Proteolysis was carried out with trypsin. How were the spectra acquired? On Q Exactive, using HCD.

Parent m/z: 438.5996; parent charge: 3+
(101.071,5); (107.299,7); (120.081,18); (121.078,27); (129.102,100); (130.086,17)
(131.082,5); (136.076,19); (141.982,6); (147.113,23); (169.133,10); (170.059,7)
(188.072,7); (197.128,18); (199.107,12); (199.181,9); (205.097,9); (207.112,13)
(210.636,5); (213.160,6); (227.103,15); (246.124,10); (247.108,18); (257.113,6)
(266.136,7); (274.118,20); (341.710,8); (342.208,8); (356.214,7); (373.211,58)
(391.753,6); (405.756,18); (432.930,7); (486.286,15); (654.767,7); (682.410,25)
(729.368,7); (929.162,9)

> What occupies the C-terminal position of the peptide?
That is lysine (K).

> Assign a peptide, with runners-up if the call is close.
QYVIKPVIPEK
Confidence: 99%

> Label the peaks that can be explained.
[(101.071, "a1"), (129.102, "y1-H2O"), (130.086, "y1-NH3"), (136.076, "Imm-Y"), (147.113, "y1"), (274.118, "b2-H2O"), (341.710, "y6^2"), (356.214, "b6-H2O^2"), (373.211, "y3"), (405.756, "y7^2"), (432.930, "prec-NH3^3"), (486.286, "y4"), (682.410, "y6")]

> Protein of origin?
S-adenosylmethionine synthase (PHYPA_027064, A0A2K1INA6), residues 220 to 230; the same sequence is also encoded elsewhere (other genes: 2).

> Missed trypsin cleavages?
None present.

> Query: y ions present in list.
y1, y3, y4, y6 and y7.